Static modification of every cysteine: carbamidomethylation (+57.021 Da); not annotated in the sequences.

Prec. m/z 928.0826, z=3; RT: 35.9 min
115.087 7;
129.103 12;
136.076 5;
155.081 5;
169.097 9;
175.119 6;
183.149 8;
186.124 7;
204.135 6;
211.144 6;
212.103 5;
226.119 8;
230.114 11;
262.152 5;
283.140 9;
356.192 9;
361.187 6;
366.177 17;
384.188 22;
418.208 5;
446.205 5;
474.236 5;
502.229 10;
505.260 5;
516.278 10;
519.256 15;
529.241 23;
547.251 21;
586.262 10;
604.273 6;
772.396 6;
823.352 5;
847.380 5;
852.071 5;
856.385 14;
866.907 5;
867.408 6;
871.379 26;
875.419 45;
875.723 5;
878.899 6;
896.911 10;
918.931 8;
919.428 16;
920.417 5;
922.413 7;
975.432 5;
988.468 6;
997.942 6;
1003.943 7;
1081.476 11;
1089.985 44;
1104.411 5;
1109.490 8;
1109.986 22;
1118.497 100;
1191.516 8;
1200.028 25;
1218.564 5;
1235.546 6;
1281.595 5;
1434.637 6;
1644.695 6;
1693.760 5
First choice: TGGPAYGPSSDVSTASETESEKREEPN (very likely)
Modifications: none; Elemental formula: C113H176N32O50; Calculated monoisotopic mass: 2781.2213 Da; Share of listed intensity explained: 64%; Cleavages seen: 13 of 26; From protein: RNA-binding protein FXR2 (FXR2, P51116); Organism: Homo sapiens; Observed mass: 2781.226 Da; Stretches of unproven order: T1-G3, P8-S9, S10-D11, S13-A15, S16-E17, T18-E19, S20-E21, K22-E25, P26-N27
What each peak is:
115.087 7 n/a;
129.103 12 n/a;
136.076 5 Y immonium;
155.081 5 int(GP);
169.097 9 int(PA);
175.119 6 n/a;
183.149 8 n/a;
186.124 7 n/a;
204.135 6 n/a;
211.144 6 n/a;
212.103 5 y2-18;
226.119 8 int(GPA);
230.114 11 y2;
262.152 5 n/a;
283.140 9 int(GGPA);
356.192 9 a5;
361.187 6 n/a;
366.177 17 b5-18;
384.188 22 b5;
418.208 5 n/a;
446.205 5 n/a;
474.236 5 n/a;
502.229 10 n/a;
505.260 5 n/a;
516.278 10 n/a;
519.256 15 a6;
529.241 23 b6-18;
547.251 21 b6;
586.262 10 b7-18;
604.273 6 b7;
772.396 6 y6;
823.352 5 n/a;
847.380 5 y15(2+);
852.071 5 n/a;
856.385 14 y24(3+);
866.907 5 n/a;
867.408 6 n/a;
871.379 26 n/a;
875.419 45 n/a;
875.723 5 n/a;
878.899 6 n/a;
896.911 10 y16(2+);
918.931 8 n/a;
919.428 16 n/a;
920.417 5 n/a;
922.413 7 precursor-17(3+);
975.432 5 n/a;
988.468 6 y8;
997.942 6 y18(2+);
1003.943 7 n/a;
1081.476 11 y20-17(2+);
1089.985 44 y20(2+);
1104.411 5 n/a;
1109.490 8 y21-18(2+);
1109.986 22 y21-17(2+);
1118.497 100 y21(2+);
1191.516 8 y22-17(2+);
1200.028 25 y22(2+);
1218.564 5 y10;
1235.546 6 y23(2+);
1281.595 5 n/a;
1434.637 6 y12;
1644.695 6 n/a;
1693.760 5 y15

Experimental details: The analysed material came from Homo sapiens. Experimental condition: material: bladder tissue; method: LC-MS/MS, Q Exactive HF. Fragmentation method: HCD.